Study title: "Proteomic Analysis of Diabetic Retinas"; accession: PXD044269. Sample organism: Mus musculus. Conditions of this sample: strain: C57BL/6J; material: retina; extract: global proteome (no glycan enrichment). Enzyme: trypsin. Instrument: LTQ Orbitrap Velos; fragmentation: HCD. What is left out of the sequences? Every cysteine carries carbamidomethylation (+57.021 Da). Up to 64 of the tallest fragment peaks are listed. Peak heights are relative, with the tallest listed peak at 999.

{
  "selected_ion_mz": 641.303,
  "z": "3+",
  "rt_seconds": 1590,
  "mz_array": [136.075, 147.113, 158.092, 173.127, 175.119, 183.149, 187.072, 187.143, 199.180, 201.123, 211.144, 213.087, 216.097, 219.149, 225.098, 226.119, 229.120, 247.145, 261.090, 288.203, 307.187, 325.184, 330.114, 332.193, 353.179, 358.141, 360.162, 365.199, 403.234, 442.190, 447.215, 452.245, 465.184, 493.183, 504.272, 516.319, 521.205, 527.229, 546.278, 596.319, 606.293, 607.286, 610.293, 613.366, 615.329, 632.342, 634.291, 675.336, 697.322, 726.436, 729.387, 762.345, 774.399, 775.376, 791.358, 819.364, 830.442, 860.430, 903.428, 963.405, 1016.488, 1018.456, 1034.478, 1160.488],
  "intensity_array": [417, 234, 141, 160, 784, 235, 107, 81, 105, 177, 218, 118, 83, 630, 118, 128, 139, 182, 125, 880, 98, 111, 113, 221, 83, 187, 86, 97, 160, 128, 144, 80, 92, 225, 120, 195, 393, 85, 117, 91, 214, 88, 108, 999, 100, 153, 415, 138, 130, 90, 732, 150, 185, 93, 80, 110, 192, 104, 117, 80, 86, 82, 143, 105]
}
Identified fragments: y1 175.119, y2 288.203, y3 403.234, y4 504.272, y5 632.342, y6 729.387, y6^2 365.199, y7 830.442, y9 1016.488, b3 358.141, b4 521.205, b5 634.291, b6 762.345, b7 819.364, y1-NH3 158.092, a5 606.293, int. PQTD 442.190, imm(Y) 136.075
Sequence: M(ox)LD(-h2o)YLQGSGETPQTDIR
Confidence in the match: 85%
Modifications: oxidation on M1 and dehydration on D3
Chemical formula: C81H128N22O30S
Theoretical neutral mass: 1920.8887 Da
Intensity explained: 43%
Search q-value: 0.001
Source protein: Neutral alpha-glucosidase AB (Ganab, Q8BHN3)
Protein positions: 338-354
Precursor neutral mass: 1920.887 Da